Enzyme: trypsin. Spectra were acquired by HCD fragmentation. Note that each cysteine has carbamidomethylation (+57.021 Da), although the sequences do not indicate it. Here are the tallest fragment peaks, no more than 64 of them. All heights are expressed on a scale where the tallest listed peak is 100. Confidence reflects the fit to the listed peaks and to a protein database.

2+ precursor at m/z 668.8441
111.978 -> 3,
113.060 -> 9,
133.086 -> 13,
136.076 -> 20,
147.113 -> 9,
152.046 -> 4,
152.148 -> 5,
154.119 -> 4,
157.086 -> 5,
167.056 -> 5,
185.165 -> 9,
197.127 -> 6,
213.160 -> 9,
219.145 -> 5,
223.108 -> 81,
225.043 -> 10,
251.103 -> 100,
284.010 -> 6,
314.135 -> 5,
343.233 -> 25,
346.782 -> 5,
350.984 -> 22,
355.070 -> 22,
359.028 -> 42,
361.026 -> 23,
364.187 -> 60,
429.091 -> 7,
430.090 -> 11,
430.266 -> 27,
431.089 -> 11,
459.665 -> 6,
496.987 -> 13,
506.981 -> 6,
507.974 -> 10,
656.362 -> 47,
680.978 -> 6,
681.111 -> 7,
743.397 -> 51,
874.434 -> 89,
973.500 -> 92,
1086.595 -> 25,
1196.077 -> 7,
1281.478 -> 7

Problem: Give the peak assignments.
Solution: 147.113 = y1, 343.233 = y3, 430.266 = y4, 656.362 = y6, 743.397 = y7, 874.434 = y8, 973.500 = y9, 1086.595 = y10, 251.103 = b2, 364.187 = b3, 223.108 = a2, 185.165 = int(IV-CO), 197.127 = int(PV), 213.160 = int(IV), 314.135 = int(SPE), 136.076 = immonium Y

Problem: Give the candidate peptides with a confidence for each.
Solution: SYIVMSPESPVK
Posterior probability: 99%

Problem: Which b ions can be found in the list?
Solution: b2 and b3.